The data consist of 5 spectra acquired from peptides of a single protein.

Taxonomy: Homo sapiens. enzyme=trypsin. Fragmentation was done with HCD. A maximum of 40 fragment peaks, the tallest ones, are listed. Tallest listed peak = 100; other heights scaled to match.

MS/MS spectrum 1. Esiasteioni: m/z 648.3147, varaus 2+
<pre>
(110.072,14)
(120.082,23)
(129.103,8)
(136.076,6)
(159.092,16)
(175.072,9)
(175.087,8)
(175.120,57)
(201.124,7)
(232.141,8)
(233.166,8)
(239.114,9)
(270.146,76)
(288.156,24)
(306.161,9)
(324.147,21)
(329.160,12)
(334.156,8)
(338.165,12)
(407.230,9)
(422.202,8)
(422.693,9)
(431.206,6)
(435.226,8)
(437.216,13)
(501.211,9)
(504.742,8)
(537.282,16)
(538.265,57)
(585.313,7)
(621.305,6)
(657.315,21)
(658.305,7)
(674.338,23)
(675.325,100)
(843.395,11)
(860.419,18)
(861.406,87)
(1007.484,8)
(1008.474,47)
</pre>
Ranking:
  SSLFWHTFN[Deamidated]R (confidence 0.99)
Peak assignments: 110.072 = Imm-H, 120.082 = Imm-F, 159.092 = Imm-W, 175.072 = b2, 175.120 = y1, 201.124 = int SL, 239.114 = int HT, 270.146 = b3-18, 288.156 = b3, 306.161 = int FW-28, 324.147 = int WH, 329.160 = y5-18^2+, 334.156 = int FW, 338.165 = y5^2+, 407.230 = a4, 422.202 = y6-18^2+, 422.693 = y6-17^2+, 431.206 = y6^2+, 435.226 = b4, 437.216 = y3, 501.211 = int HTFN[Deamidated], 504.742 = y7^2+, 538.265 = y4, 621.305 = b5, 657.315 = y5-18, 675.325 = y5, 843.395 = y6-18, 861.406 = y6, 1008.474 = y7

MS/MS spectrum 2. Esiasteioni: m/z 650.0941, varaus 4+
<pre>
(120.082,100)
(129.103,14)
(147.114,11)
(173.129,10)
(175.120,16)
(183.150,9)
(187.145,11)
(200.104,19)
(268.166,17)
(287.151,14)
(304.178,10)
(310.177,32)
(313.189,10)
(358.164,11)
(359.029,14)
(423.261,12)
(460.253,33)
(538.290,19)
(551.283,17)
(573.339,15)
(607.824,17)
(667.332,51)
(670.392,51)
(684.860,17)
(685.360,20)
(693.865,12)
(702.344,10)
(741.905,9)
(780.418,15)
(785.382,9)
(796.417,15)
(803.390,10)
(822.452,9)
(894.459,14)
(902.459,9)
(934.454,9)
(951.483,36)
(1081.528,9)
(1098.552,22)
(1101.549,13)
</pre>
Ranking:
  KHTGMFTVAQLATIFGNIEDIYK (confidence 0.99)
Peak assignments: 120.082 = Imm-F, 129.103 = y1-18, 147.114 = y1, 200.104 = int AQ, 310.177 = y2, 313.189 = int AQL, 358.164 = int IED, 423.261 = y3, 538.290 = y4, 551.283 = b10^2+, 607.824 = b11^2+, 667.332 = y5, 684.860 = b13-18^2+, 685.360 = b13-17^2+, 693.865 = b13^2+, 702.344 = b6, 780.418 = y6, 785.382 = b7-18, 803.390 = b7, 894.459 = y7, 902.459 = b8, 934.454 = y8-17, 951.483 = y8, 1081.528 = y9-17, 1098.552 = y9, 1101.549 = b10

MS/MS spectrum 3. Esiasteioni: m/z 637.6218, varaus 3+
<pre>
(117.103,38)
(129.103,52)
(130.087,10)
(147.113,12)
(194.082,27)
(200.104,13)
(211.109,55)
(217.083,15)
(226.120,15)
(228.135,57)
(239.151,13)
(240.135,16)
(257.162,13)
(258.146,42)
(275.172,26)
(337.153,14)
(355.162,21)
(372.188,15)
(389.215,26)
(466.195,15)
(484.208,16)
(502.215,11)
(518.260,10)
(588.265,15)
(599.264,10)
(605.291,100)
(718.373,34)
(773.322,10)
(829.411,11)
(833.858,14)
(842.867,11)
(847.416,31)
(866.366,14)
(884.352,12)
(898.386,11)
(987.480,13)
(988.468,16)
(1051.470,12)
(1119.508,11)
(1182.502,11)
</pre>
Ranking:
  VQEDKEMGM[Oxidation]EISENQK (confidence 0.90)
  VQEDKEM[Oxidation]GMEISENQK (confidence 0.10)
Too few site-determining ions to place the modification firmly.
Peak assignments (top candidate): 129.103 = y1-18, 130.087 = y1-17, 147.113 = y1, 211.109 = b2-17, 217.083 = int SE, 228.135 = b2, 257.162 = y2-18, 258.146 = y2-17, 275.172 = y2, 372.188 = y3-17, 389.215 = y3, 502.215 = int EDKE, 518.260 = y4, 588.265 = y5-17, 605.291 = y5, 718.373 = y6, 829.411 = y7-18, 833.858 = y14-17^2+, 847.416 = y7, 987.480 = y9-64, 1051.470 = y9, 1182.502 = y10

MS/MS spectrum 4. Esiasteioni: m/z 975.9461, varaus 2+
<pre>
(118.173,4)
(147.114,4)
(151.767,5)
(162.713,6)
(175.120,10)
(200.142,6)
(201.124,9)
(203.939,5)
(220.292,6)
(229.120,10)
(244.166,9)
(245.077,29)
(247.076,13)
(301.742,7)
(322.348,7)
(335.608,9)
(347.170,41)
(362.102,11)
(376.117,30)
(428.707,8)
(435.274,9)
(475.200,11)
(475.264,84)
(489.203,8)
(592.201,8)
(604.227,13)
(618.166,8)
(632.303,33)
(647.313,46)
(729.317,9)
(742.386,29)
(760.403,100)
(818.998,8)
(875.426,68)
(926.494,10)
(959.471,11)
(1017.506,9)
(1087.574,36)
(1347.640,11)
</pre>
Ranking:
  LDMDEMELVDLGDGRDK (confidence 0.99)
Peak assignments: 147.114 = y1, 201.124 = a2, 229.120 = b2, 245.077 = int DE, 247.076 = int DM, 362.102 = int DMD, 376.117 = int MDE, 475.264 = y4, 604.227 = b5, 647.313 = y6, 742.386 = y7-18, 760.403 = y7, 875.426 = y8, 1087.574 = y10, 1347.640 = y12

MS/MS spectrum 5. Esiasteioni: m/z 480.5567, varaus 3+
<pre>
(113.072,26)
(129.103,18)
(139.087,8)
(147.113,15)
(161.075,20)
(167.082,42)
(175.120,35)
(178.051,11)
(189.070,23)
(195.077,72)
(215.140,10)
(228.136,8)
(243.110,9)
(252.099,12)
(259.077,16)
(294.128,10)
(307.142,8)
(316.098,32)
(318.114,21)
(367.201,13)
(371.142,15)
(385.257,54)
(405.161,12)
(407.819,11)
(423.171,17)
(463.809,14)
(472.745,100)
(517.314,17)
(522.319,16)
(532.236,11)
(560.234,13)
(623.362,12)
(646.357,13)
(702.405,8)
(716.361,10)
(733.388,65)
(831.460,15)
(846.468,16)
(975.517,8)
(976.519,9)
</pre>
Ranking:
  EM[Oxidation]GMEISENQKK (confidence 0.95)
Peak assignments: 129.103 = y1-18, 147.113 = y1, 259.077 = b2-18, 316.098 = b3-18, 318.114 = int GME, 367.201 = y6^2+, 385.257 = y3-18, 517.314 = y4, 646.357 = y5, 716.361 = y6-17, 733.388 = y6, 846.468 = y7, 975.517 = y8, 976.519 = y8 isotope

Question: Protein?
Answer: Spermatogenesis-associated protein 13 (SPATA13, Q96N96).

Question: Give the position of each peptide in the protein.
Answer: KHTGMFTVAQLATIFGNIEDIYK (272-294), LDMDEMELVDLGDGRDK (502-518), VQEDKEMGMEISENQK (563-578), EMGMEISENQKK (568-579), SSLFWHTFNR (637-646).

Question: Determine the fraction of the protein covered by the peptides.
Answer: Coverage 10% (67/652 residues).